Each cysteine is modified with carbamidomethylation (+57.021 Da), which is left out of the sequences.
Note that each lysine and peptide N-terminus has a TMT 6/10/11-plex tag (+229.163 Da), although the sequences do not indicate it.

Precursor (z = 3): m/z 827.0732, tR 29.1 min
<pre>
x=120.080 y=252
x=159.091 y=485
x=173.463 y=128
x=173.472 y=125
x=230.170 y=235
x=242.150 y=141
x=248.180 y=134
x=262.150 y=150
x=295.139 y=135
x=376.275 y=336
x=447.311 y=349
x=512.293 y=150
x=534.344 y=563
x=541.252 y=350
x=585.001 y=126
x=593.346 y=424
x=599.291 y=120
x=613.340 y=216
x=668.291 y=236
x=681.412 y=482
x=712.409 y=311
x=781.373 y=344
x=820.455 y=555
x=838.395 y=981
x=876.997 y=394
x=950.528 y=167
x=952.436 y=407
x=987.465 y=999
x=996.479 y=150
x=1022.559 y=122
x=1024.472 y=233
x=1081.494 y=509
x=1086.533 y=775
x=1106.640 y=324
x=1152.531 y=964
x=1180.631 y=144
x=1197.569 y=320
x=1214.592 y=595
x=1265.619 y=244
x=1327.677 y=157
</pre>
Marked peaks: 159.09 (immonium W); 230.17 (cleaved tag); 242.15 (int. IQ); 262.15 (y2); 512.29 (y4); 599.29 (y10-NH3²⁺); 613.34 (y5); 668.29 (b3); 712.41 (y6); 781.37 (b4); 838.40 (b5); 987.47 (y8); 996.48 (a6); 1024.47 (b6); 1081.49 (b7); 1086.53 (y9); 1152.53 (b8); 1197.57 (y10-NH3); 1214.59 (y10); 1265.62 (b9); 1327.68 (y11)
Candidate sequences:
1. YDCLGWGAIQVCDVTHISR (firm)
Mods: only the fixed ones | Calculated monoisotopic mass: 2478.1987 Da | Intensity explained: 60% | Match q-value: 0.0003 | Species: Chaetomium thermophilum | Observed mass: 2478.198 Da | Stretches of unproven order: Y1-C3, C12-D13, H16-I17, S18-R19

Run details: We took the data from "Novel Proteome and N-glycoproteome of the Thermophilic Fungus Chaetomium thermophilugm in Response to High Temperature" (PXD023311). Origin (species): Thermochaetoides thermophila. The sample: strain: CGMCC 3.17990; material: mycelium; medium: CCM medium; time: 3 days growth; temperature: 30, 50 and 55 °C mixed in one TMT set; fraction: 11. Proteolysis was carried out with trypsin. Peptides were fragmented with HCD and the spectra were recorded on Q Exactive Plus.